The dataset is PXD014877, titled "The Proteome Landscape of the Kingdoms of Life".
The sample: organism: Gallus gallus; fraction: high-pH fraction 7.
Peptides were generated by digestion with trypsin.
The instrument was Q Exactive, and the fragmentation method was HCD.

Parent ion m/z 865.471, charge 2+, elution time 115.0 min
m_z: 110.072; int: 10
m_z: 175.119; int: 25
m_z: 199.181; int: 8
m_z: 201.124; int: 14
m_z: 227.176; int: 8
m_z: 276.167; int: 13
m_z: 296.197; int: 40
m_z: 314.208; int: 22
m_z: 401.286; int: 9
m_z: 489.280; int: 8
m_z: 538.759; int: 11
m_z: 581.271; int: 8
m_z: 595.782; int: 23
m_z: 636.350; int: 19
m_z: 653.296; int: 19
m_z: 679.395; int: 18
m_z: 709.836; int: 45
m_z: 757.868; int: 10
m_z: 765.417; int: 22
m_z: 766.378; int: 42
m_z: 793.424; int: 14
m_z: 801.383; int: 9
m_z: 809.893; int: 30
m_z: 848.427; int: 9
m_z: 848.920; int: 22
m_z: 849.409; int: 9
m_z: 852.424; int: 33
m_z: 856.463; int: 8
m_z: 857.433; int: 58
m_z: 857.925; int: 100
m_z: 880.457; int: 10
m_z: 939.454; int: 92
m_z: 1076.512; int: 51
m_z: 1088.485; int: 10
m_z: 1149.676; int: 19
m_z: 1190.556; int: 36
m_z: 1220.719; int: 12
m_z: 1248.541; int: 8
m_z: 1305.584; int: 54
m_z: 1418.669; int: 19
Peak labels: 110.07 [imm. H], 175.12 [y1], 401.29 [y3], 581.27 [b6], 679.40 [y13^2], 856.46 [precursor-H2O^2], 1149.68 [y11], 1220.72 [y12]
Possible identities:
1) SAVDHAGGAHIVVDLIR | 0.90
Elemental formula: C75H124N24O23 | Matched intensity: 11% | Bond coverage: 5 of 16 | Precursor neutral mass: 1728.927 Da | Residues the ladder does not order: S1-D4, G7-D14
Probably co-isolated: LSLLDNHSSEFNVTR, charge 2, m/z 866.44; its peaks: 201.12 [b2], 276.17 [y2], 314.21 [b3], 489.28 [y4], 636.35 [y5], 793.42 [b7], 852.42 [y7], 880.46 [b8], 939.45 [y8], 1076.51 [y9], 1190.56 [y10], 1305.58 [y11], 1418.67 [y12]